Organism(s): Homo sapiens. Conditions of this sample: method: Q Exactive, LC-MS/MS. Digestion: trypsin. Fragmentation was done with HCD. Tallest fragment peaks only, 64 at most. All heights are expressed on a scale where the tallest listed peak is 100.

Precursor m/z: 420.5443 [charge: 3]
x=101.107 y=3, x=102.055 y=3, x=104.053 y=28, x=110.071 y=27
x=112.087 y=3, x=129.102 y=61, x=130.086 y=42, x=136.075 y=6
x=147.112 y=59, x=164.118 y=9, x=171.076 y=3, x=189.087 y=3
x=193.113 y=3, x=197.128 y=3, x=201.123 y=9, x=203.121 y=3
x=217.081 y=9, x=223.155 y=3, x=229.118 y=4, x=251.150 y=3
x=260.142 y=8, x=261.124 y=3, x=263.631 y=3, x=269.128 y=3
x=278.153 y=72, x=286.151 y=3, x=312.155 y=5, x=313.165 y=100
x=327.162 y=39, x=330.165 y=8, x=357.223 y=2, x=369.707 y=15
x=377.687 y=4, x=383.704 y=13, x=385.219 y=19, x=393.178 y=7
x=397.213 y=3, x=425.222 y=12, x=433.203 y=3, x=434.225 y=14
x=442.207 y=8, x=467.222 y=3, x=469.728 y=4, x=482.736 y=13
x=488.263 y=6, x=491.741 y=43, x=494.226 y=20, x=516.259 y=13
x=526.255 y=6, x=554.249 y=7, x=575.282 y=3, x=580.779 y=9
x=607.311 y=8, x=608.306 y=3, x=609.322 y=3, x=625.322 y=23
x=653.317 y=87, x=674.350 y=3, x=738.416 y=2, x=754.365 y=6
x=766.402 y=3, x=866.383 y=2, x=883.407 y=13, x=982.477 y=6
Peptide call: VERMHITDMK (99%)
Mods: none | Formula: C52H90N16O16S2 | Theoretical neutral mass: 1258.6162 Da | Error: -4.1 ppm | Share of listed intensity explained: 77% | Bond coverage: 9 of 9 | Protein: NADH dehydrogenase [ubiquinone] 1 alpha subcomplex subunit 9, mitochondrial (NDUFA9, Q16795) | Protein's organism: Homo sapiens | Residues whose order the peaks leave open: none
Annotation: 101.107 immonium K, 102.055 immonium E, 104.053 immonium M, 110.071 immonium H, 112.087 immonium R-17, 129.102 y1-18, 130.086 y1-17, 147.112 y1, 189.087 TD-28 internal, 193.113 b3^2, 201.123 a2, 217.081 TD internal, 223.155 HI-28 internal, 229.118 b2, 251.150 HI internal, 260.142 y2-18, 261.124 y2-17, 278.153 y2, 286.151 ER internal, 312.155 ITD-18 internal, 327.162 b5^2, 330.165 ITD internal, 357.223 a3, 383.704 b6^2, 385.219 b3, 393.178 y3, 425.222 b7-18^2, 434.225 b7^2, 467.222 HITD internal, 482.736 b8-18^2, 488.263 a4, 491.741 b8^2, 494.226 y4, 516.259 b4, 554.249 ERMH internal, 580.779 y9^2, 607.311 y5, 625.322 a5, 653.317 b5, 766.402 b6, 982.477 b8